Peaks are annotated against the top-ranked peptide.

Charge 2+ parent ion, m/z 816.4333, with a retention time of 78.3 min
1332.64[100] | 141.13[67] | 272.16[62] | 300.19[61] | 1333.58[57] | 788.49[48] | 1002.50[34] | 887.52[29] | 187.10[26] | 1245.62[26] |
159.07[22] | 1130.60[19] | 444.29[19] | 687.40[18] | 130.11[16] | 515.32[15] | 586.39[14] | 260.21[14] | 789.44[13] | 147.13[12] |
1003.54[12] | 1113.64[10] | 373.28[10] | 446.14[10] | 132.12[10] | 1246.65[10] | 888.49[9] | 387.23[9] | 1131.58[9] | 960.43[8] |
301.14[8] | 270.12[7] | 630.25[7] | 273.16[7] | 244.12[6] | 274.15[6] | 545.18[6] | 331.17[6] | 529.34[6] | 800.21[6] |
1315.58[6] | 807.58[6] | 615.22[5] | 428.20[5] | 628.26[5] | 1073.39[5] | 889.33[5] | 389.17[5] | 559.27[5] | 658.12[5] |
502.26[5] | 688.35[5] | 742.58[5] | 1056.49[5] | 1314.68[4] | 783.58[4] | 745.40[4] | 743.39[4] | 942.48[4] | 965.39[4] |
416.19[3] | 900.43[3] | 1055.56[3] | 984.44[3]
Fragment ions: {"y1-NH3": 130.11, "y1": 147.13, "imm(W)": 159.07, "y2": 260.21, "a2": 272.16, "b2": 300.19, "y3": 373.28, "b3": 387.23, "y4": 444.29, "b4": 502.26, "y5": 515.32, "y6": 586.39, "b5": 630.25, "y7": 687.40, "y7 13C": 688.35, "b6": 745.40, "y8": 788.49, "y8 13C": 789.44, "precursor-H2O++": 807.58, "y9": 887.52, "y9 13C": 888.49, "y10-H2O": 984.44, "y10": 1002.50, "y10 13C": 1003.54, "y11-NH3": 1113.64, "y11": 1130.60, "y11 13C": 1131.58, "y12": 1245.62, "y12 13C": 1246.65, "y13-H2O": 1314.68, "y13-NH3": 1315.58, "y13": 1332.64, "y13 13C": 1333.58}
Peptide candidates:
#1 LWSDQDVTTAAALLK	0.99
Calculated mass: 1630.8566 Da
Error: -2.8 ppm
Matched intensity: 73%
Bonds covered: 13 of 14
Measured neutral mass: 1630.852 Da

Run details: Digestion protease: trypsin. Fragmentation: HCD; instrument: Orbitrap Fusion. The fragment scans are low resolution (about ±0.5 m/z).